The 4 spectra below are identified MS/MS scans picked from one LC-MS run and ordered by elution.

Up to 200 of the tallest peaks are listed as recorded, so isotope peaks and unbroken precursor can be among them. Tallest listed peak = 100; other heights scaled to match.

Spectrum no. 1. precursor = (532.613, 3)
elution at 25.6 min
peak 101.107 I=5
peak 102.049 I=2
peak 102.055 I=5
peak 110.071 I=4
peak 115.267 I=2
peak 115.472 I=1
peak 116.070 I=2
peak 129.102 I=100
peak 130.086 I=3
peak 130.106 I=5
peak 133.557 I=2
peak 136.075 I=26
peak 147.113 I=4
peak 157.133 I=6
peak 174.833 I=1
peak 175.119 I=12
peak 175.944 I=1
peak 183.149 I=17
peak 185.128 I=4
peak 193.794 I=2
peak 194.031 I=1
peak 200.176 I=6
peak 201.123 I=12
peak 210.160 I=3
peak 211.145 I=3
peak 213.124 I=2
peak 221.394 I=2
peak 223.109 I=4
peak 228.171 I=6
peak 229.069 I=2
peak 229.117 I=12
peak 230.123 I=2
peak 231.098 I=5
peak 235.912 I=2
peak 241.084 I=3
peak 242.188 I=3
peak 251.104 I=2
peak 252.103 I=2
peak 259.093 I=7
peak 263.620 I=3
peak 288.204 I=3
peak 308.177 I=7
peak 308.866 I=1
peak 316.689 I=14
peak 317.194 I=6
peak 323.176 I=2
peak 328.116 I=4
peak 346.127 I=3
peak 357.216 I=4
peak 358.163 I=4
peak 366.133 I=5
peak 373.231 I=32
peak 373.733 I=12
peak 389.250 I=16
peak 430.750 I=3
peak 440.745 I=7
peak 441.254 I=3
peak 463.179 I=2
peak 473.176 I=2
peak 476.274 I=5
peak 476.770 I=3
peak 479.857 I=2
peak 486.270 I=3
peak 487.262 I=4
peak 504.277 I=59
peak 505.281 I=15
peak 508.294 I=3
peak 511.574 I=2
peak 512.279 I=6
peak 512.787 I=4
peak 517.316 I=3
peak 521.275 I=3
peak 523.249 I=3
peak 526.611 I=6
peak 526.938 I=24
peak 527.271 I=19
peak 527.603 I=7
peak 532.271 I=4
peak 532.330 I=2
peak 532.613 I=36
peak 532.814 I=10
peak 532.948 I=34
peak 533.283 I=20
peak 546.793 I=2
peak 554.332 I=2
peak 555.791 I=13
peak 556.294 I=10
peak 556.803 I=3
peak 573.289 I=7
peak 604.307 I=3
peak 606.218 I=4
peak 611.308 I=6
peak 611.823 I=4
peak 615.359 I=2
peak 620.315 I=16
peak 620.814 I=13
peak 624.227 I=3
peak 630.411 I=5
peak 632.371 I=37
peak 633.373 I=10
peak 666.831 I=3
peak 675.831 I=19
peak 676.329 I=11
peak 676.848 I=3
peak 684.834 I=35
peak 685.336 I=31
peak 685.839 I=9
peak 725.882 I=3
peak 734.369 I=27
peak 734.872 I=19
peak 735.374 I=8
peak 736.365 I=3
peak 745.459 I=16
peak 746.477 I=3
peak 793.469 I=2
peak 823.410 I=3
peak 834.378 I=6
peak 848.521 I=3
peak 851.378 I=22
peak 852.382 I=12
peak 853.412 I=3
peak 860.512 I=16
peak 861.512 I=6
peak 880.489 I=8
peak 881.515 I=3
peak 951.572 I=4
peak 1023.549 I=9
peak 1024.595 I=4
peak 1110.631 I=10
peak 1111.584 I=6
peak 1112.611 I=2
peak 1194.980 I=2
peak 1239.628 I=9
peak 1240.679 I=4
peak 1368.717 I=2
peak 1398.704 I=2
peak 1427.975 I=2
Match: KVEESYDLKDTLR (prob. 99%)
Labelled peaks:
a1 101.107
imm E 102.055
imm Y 136.075
y1 175.119
a2 200.176
VE-CO internal 201.123
b2-H2O 210.160
b2-NH3 211.145
SY-CO internal 223.109
b2 228.171
VE internal 229.117
VE internal M+1 230.123
EE-CO internal 231.098
EE-H2O internal 241.084
LK internal 242.188
SY internal 251.104
EE internal 259.093
y2 288.204
y5-NH3++ 308.177
y5++ 316.689
y5++ M+1 317.194
EES-H2O internal 328.116
EES internal 346.127
b3 357.216
VEE internal 358.163
y6++ 373.231
y6++ M+1 373.733
y3 389.250
y7++ 430.750
y4-H2O 486.270
y4 504.277
y4 M+1 505.281
y8++ 512.279
precursor-H2O+++ 526.611
precursor-NH3+++ 526.938
precursor-NH3+++ M+1 527.271
precursor-NH3+++ M+2 527.603
precursor+++ 532.613
precursor+++ M+1 532.948
precursor+++ M+2 533.283
y9-H2O++ 546.793
y9++ 555.791
y9++ M+1 556.294
b5 573.289
b10++ 604.307
y10-H2O++ 611.308
y10++ 620.315
y10++ M+1 620.814
y5 632.371
y5 M+1 633.373
y11-H2O++ 675.831
y11-H2O++ M+1 676.329
y11++ 684.834
y11++ M+1 685.336
y11++ M+2 685.839
y12++ 734.369
y12++ M+1 734.872
y12++ M+2 735.374
b6 736.365
y6 745.459
b7 851.378
b7 M+1 852.382
y8 1023.549
y10 1239.628

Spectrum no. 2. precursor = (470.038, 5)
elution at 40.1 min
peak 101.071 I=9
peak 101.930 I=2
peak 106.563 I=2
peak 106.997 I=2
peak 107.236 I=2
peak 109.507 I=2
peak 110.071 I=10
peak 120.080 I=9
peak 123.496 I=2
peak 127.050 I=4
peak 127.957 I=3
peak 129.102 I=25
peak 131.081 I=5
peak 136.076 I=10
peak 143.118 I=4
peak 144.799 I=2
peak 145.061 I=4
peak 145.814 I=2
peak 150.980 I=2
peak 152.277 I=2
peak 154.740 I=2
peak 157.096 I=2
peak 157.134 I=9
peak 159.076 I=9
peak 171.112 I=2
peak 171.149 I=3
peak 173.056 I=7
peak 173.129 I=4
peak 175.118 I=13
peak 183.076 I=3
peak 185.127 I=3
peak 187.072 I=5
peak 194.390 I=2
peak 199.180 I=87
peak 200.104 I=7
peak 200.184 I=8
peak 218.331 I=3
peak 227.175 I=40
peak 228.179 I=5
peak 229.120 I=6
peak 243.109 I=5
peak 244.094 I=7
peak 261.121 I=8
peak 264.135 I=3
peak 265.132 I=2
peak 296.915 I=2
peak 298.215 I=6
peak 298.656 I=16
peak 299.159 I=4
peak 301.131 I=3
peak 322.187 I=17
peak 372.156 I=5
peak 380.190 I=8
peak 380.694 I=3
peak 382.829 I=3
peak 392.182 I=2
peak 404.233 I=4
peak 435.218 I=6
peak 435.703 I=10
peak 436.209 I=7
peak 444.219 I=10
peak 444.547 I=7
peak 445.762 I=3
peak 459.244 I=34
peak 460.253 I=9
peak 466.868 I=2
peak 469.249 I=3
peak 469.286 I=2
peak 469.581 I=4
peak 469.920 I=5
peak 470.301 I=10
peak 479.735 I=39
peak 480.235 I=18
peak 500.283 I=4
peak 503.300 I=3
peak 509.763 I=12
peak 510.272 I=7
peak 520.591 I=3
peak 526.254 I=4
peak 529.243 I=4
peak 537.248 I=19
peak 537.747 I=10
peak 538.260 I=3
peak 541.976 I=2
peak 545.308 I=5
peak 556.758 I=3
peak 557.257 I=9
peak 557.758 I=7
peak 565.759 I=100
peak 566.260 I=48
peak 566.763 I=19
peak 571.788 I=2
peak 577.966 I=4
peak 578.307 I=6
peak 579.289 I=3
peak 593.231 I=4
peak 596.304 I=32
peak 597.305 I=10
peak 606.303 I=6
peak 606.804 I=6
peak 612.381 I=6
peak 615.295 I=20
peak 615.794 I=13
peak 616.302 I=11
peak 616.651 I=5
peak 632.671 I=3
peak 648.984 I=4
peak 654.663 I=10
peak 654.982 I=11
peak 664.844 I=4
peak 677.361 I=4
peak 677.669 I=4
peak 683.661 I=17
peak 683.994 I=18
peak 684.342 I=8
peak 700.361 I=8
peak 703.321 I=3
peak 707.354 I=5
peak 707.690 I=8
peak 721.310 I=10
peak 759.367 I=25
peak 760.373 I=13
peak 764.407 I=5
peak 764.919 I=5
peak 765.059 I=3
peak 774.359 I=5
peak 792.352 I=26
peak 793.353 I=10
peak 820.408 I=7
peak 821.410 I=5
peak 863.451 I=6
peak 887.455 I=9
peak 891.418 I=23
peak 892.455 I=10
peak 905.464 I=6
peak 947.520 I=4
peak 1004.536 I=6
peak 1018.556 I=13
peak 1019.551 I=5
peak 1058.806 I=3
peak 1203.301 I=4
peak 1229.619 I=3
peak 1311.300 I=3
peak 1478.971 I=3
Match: IIASDDGFKAVVGDAQYHHFR (prob. 99%)
Labelled peaks:
imm Q 101.071
imm H 110.071
imm F 120.080
VG-CO internal 129.102
AS-CO internal 131.081
imm Y 136.076
AV-CO internal 143.118
DG-CO internal 145.061
VG internal 157.096
IA-CO internal 157.134
AS internal 159.076
AV internal 171.112
DG internal 173.056
y1 175.118
IA internal 185.127
DA internal 187.072
a2 199.180
AQ internal 200.104
a2 M+1 200.184
b2 227.175
b2 M+1 228.179
GDA internal 244.094
b3 298.215
y4++ 298.656
y4++ M+1 299.159
YH internal 301.131
y2 322.187
y5++ 380.190
y5++ M+1 380.694
y6-NH3++ 435.703
y6-NH3++ M+1 436.209
y6++ 444.219
y3 459.244
y7++ 479.735
y7++ M+1 480.235
b10++ 509.763
y8++ 537.248
y8++ M+1 537.747
y9-H2O++ 556.758
y9++ 565.759
y9++ M+1 566.260
y9++ M+2 566.763
y15+++ 577.966
y4 596.304
y4 M+1 597.305
b6 615.295
b6 M+1 616.302
y18+++ 683.661
y18+++ M+1 683.994
y5 759.367
y5 M+1 760.373

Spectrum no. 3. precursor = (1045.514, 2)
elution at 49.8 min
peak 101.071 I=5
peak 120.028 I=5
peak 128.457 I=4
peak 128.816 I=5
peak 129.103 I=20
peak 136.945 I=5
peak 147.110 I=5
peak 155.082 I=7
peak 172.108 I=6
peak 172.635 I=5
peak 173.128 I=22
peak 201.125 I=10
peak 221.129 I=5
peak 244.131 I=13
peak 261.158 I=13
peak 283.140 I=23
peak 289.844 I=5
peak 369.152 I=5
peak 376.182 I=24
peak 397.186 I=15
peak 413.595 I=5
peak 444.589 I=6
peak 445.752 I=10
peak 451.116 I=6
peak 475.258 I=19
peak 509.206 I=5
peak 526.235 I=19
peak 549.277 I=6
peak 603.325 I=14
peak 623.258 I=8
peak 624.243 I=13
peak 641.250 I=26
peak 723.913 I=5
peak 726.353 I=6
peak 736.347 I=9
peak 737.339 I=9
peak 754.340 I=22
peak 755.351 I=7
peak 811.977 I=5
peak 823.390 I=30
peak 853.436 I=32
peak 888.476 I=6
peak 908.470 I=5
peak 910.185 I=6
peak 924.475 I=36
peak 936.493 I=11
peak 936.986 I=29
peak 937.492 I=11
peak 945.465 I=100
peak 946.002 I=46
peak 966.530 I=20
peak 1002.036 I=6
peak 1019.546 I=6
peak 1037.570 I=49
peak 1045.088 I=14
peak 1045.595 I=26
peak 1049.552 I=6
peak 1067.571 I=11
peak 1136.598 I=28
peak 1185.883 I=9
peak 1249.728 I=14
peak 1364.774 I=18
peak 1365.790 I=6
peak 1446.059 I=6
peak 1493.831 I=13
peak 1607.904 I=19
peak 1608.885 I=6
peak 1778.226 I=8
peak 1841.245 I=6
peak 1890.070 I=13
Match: SLPGQNEDLVLTGYQVDKN (prob. 90%)
Labelled peaks:
imm Q 101.071
a2 173.128
b2 201.125
y2-NH3 244.131
y2 261.158
PGQ internal 283.140
y3 376.182
PGQN internal 397.186
y4 475.258
y5 603.325
b7 726.353
y7 823.390
y17++ 945.465
y10 1136.598

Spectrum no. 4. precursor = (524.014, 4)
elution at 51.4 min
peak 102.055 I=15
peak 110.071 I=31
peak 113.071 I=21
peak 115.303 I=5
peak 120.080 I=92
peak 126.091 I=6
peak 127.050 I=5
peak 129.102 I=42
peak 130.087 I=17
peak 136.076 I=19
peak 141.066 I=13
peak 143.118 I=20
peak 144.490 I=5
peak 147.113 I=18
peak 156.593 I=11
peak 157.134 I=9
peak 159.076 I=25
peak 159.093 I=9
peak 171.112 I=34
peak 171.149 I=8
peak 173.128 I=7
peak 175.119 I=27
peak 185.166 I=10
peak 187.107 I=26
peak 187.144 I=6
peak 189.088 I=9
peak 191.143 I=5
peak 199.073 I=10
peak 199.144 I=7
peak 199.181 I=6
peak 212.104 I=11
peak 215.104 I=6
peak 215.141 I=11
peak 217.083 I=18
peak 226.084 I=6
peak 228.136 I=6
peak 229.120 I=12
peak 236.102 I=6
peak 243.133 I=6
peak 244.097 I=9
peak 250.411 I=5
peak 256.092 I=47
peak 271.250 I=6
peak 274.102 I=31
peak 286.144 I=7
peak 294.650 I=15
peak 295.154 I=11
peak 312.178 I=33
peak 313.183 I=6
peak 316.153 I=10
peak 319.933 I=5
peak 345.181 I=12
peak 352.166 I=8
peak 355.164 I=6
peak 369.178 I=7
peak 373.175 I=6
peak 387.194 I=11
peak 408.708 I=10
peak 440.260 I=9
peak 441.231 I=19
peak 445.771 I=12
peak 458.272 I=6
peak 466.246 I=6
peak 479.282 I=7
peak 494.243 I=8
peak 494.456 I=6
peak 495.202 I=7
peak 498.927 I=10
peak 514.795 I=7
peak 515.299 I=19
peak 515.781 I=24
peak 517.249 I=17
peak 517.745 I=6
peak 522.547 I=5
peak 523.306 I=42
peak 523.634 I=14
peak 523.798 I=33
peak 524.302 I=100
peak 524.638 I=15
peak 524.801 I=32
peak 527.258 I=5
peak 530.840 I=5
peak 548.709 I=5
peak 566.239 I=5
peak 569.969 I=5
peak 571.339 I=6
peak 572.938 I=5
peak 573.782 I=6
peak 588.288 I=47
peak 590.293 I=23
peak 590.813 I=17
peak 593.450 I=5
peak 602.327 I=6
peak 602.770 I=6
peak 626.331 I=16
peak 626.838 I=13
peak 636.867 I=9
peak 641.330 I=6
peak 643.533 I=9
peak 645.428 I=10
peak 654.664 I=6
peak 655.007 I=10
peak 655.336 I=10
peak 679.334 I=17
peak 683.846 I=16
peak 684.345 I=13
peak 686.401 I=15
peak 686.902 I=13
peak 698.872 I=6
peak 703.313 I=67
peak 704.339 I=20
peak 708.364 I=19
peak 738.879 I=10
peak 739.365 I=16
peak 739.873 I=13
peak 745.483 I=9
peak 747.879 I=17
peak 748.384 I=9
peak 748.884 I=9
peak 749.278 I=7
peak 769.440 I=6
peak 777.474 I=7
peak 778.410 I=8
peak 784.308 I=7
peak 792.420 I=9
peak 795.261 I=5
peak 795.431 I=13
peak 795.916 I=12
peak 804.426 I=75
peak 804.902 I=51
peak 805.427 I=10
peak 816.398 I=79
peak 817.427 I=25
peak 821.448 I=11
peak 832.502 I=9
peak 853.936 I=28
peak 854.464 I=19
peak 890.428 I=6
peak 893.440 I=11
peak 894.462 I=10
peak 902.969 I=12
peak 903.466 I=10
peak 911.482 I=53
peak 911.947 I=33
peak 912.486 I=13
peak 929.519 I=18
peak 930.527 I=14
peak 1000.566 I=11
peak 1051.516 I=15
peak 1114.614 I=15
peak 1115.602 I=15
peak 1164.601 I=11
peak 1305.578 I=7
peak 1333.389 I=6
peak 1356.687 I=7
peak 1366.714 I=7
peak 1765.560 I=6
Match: IGTDVLQDHNAILDFEHR (prob. 90%)
Labelled peaks:
imm E 102.055
imm H 110.071
imm F 120.080
a2 143.118
y2++ 156.593
b2 171.112
y1 175.119
GTD-H2O internal 256.092
GTD internal 274.102
y4++ 294.650
y4++ M+1 295.154
y2 312.178
y2 M+1 313.183
TDV internal 316.153
y5++ 352.166
b4-H2O 369.178
GTDV internal 373.175
b4 387.194
y6++ 408.708
b11-H2O++ 573.782
y4 588.288
y5 703.313
y6 816.398
y14++ 853.936
y7-H2O 911.482
y7-H2O M+1 912.486

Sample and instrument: The biological source of the sample is Homo sapiens. Fragmentation type: HCD.